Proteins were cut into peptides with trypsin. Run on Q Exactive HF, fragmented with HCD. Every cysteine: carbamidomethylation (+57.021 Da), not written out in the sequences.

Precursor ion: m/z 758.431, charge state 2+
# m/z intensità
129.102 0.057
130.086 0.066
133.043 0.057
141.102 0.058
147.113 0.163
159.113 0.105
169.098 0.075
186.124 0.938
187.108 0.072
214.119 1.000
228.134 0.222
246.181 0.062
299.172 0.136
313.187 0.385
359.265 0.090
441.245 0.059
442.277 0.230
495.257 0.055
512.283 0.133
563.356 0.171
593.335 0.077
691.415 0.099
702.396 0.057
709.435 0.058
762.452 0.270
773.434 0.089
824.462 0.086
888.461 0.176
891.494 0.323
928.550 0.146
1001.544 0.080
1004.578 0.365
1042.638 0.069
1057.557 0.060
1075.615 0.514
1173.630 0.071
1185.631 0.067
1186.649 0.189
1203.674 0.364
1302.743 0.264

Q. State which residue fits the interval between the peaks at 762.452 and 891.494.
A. Difference 129.042, in line with glutamate (E) (residue mass 129.043).

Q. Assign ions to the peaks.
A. 147.11 is y_1+ +K, 246.18 is y_2+ +V, 359.27 is y_3+ +L, 563.36 is y_5+ +GF, 691.42 is y_6+ +Q, 762.45 is y_7+ +A, 891.49 is y_8+ +E, 1004.58 is y_9+ +L, 1075.62 is y_10+ +A, 1203.67 is y_11+ +Q, 1302.74 is y_12+ +V, 214.12 is b_2+ +NV, 313.19 is b_3+ +V, 441.25 is b_4+ +Q, 512.28 is b_5+ +A, 129.10 is y_1-H2O+, 130.09 is y_1-NH3+, 1186.65 is y_11-NH3+, 593.34 is y_11-H2O++, 495.26 is b_5-NH3+, 186.12 is a_2+, 228.13 is internal VQ, 299.17 is internal VQA

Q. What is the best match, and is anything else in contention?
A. NVVQALEAQGFLVK (firm, 99%)
Probable second peptide in the scan: SVCEPMQTGITAIDAM[Oxidation]IPIGR (3+, m/z 759.37): 187.11 is b_2+, 442.28 is y_4+, 702.40 is y_6+, 773.43 is y_7+, 888.46 is y_8+, 1001.54 is y_9+, 1173.63 is y_11+